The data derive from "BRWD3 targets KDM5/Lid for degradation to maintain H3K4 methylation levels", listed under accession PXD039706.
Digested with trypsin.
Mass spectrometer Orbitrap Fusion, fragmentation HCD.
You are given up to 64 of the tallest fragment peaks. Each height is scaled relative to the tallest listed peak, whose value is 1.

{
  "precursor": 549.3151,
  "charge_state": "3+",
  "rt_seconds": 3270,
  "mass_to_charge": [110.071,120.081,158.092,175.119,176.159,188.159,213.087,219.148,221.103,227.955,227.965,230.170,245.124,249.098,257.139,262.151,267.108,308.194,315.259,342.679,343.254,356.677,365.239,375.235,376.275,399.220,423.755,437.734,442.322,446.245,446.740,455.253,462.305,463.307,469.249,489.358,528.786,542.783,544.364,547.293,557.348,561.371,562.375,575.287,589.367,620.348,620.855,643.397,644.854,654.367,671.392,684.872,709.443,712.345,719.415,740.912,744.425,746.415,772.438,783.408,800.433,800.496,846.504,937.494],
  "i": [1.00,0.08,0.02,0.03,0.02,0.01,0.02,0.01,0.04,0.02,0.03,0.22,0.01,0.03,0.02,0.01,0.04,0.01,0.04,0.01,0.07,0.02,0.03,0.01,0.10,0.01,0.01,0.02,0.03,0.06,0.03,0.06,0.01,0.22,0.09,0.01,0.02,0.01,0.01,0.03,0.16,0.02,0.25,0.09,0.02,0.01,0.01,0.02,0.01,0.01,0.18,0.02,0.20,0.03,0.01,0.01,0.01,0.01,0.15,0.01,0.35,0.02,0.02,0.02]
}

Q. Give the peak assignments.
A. [(376.28, "y1"), (463.31, "y2"), (562.38, "y3"), (709.44, "y4"), (846.50, "y5"), (423.76, "y5(2+)"), (343.25, "b1"), (442.32, "b2"), (557.35, "b3"), (671.39, "b4"), (800.43, "b5"), (937.49, "b6"), (469.25, "b6(2+)"), (542.78, "b7(2+)"), (544.36, "y3-H2O"), (654.37, "b4-NH3"), (783.41, "b5-NH3"), (315.26, "a1"), (643.40, "a4"), (772.44, "a5"), (249.10, "int(EH-H2O)"), (267.11, "int(EH)"), (110.07, "H immonium"), (120.08, "F immonium"), (230.17, "intact tag")]

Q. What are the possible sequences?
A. (tmt)-IVDNEHFVSK(tmt) [99%]

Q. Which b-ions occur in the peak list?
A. b1, b2, b3, b4, b5, b6 and b7.

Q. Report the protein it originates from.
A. Pre-mRNA-splicing factor syf1 homolog (fand, A1Z9G2), residues 201 to 210.

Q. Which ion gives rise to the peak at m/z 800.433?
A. The peak at m/z 800.433 comes from b5, that is, the first 5 residues (IVDNE), charge 1+.